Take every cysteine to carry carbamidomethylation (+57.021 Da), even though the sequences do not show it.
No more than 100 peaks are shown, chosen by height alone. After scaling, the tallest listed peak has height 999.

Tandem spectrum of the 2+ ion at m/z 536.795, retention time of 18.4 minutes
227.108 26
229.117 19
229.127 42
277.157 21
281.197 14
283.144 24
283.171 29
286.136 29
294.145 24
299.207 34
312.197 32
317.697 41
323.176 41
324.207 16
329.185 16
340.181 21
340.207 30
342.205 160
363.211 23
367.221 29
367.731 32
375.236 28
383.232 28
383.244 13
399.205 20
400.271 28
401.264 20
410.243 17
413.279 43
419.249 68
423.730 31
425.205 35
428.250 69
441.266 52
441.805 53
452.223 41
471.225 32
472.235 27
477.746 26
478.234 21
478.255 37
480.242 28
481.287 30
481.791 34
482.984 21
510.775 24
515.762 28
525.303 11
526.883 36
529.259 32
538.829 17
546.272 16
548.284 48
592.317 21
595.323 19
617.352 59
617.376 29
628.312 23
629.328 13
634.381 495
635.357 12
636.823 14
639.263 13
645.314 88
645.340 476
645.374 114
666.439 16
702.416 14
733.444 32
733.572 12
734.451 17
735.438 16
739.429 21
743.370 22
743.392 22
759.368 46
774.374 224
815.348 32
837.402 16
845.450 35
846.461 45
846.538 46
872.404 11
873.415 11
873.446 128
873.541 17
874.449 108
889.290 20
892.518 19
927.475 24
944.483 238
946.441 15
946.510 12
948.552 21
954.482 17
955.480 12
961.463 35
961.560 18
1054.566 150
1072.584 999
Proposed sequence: KAVEPELMR
Probability: 99%
Competing matches: none found
Theoretical neutral mass: 1071.5747 Da
Backbone bonds with an ion: 6 of 8
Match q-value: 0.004
Source protein: Small ribosomal subunit protein bS20 (rpsT, Q57A81)
Observed mass: 1071.575 Da
Specificity: one end was not made by the enzyme
Peak identities: 1072.58 precursor; 645.34 y5; 944.48 y8; 774.37 y6; 873.45 y7; 874.45 y7 13C; 428.25 b4; 419.25 y3; 548.28 y4; 323.18 y5++; 299.21 b3; 471.23 PELM internal; 628.31 y5-NH3; 410.24 b4-H2O; 281.20 b3-H2O; 525.30 b5

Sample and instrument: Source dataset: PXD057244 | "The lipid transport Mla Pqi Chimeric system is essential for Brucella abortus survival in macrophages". This one is from Brucella abortus. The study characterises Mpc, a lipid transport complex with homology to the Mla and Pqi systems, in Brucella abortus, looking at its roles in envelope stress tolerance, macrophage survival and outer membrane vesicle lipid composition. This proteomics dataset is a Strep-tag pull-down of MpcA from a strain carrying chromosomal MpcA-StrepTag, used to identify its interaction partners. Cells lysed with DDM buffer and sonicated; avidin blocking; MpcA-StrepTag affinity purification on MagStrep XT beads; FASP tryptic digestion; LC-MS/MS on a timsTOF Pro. The sample: material: cell lysate; extract: Strep-tag affinity pull-down of MpcA (MagStrep XT beads). The digest was prepared with trypsin. Acquisition instrument: timsTOF Pro.